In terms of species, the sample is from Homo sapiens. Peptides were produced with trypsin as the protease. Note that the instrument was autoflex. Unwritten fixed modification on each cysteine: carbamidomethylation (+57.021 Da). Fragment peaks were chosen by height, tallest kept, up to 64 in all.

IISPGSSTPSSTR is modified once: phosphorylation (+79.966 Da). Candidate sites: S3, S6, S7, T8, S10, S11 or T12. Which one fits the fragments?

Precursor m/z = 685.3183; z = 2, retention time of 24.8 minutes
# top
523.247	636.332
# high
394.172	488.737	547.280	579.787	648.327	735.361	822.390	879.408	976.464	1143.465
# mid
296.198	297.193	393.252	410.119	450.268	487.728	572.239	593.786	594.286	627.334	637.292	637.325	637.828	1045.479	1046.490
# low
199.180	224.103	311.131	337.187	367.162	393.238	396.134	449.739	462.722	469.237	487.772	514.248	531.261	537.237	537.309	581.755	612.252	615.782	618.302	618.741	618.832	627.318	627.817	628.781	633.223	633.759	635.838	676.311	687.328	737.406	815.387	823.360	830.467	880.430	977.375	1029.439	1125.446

Result: site S3, IIS[Phospho]PGSSTPSSTR. S3 fits y10++ at 488.737, y9 at 879.408 and y10 at 976.464; the alternative, S6, fails to. The site that agrees with y7 at 735.361, y9 at 879.408 and y10 at 976.464 is S3 and not S7. Supporting ion data: y7 at 735.361, y9 at 879.408 and y10 at 976.464. Fit: S3, not T8.

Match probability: 99%
Marked peaks:
199.180	a2
296.198	b3-H3PO4
393.252	b4-H3PO4
394.172	b3
450.268	b5-H3PO4
488.737	y10++
523.247	y11-H3PO4++
537.309	b6-H3PO4
547.280	y5
572.239	y11++
579.787	y12-H3PO4++
628.781	y12++
636.332	precursor-H3PO4++
648.327	y6
676.311	precursor-H2O++
735.361	y7
822.390	y8
823.360	b8
879.408	y9
976.464	y10
1045.479	y11-H3PO4
1046.490	y11-H3PO4 isotope
1125.446	y11-H2O
1143.465	y11